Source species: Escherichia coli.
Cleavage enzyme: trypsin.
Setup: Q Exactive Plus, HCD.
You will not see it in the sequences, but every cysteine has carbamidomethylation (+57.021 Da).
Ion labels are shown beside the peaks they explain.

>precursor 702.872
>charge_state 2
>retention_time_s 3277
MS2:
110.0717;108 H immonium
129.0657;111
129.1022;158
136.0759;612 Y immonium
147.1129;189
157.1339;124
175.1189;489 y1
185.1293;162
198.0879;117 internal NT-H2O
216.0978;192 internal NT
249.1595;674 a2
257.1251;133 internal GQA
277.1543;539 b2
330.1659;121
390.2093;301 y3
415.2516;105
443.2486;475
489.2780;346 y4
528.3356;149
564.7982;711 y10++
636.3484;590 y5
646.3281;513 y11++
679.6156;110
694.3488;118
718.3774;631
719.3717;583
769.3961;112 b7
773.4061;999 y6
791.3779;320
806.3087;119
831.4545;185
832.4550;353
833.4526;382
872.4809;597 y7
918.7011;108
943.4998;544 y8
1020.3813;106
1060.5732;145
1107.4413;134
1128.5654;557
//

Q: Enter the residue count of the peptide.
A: Length: 12 residues.

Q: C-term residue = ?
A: Arginine, R.

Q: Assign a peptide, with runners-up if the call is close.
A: IYGQAVHFVNTR
How sure: 0.99
Close rivals: none found

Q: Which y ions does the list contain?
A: y1, y3, y4, y5, y6, y7, y8, y10 and y11.